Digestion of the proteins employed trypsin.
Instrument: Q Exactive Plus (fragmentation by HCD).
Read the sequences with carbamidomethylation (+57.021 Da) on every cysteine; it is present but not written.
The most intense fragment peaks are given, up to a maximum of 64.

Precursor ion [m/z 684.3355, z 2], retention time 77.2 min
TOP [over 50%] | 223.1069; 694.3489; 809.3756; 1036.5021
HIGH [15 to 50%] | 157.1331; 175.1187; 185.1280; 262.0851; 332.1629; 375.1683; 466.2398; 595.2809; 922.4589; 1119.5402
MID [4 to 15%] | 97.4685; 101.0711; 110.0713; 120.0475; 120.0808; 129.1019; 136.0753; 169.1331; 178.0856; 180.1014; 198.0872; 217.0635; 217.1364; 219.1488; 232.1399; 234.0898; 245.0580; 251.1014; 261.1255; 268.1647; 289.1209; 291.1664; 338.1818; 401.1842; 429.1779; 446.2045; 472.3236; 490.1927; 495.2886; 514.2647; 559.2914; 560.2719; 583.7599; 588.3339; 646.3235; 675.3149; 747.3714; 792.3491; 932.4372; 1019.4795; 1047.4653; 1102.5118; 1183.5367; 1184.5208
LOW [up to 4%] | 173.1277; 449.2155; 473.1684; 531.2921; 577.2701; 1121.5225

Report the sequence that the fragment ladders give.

Since the precursor at m/z 684.3355 has charge 2+, its neutral mass is 1366.656 Da.

We read the y series from the C-terminus, starting from water plus a proton (19.018):
y1 175.1187: +156.1009 = R
y2 338.1818: +163.0631 = Y
y3 466.2398: +128.0580 = Q
y4 595.2809: +129.0411 = E
y5 694.3489: +99.0680 = V
y6 809.3756: +115.0267 = D
y7 922.4589: +113.0833 = L/I
y8 1036.5021: +114.0432 = N
y9 1183.5367: +147.0346 = M(+15.99)
From the last y ion up to MH+: 184.13 = a gap consistent with A + L/I

From the N-terminus, the b series, with one proton (1.007) as its origin:
b2 185.1280: +184.1207 = a gap consistent with A + L/I
b3 332.1629: +147.0349 = M(+15.99)
b4 446.2045: +114.0416 = N
b5 559.2914: +113.0869 = L/I

So far the sequence reads [184.1207 Da]M[+15.9949]NLDVEQYR, with masses in place of the unread parts. I and L are not distinguished.

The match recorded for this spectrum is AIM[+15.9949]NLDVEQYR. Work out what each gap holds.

184.1207 = AI (calculated 184.121)
The whole peptide comes to 1366.655 Da, against 1366.656 measured.

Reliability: confident
Assignments: y1 (175.1187), y2 (338.1818), y3 (466.2398), y4 (595.2809), y5 (694.3489), y6 (809.3756), y7 (922.4589), y8 (1036.5021), y9 (1183.5367), b2 (185.1280), b3 (332.1629), b4 (446.2045), b5 (559.2914), y3-NH3 (449.2155), y4-H2O (577.2701), y6-NH3 (792.3491), y8-NH3 (1019.4795), y9-CH4SO (1119.5402), y9-NH3^2 (583.7599), b3-CH4SO (268.1647), b4-NH3 (429.1779), b5-CH4SO (495.2886), a2 (157.1331), a5 (531.2921), internal M[+15.9949]N-CO (234.0898), internal IM[+15.9949] (261.1255), internal M[+15.9949]N (262.0851), internal IM[+15.9949]N (375.1683), internal M[+15.9949]NLD (490.1927), imm. Q (101.0711), imm. Y (136.0753)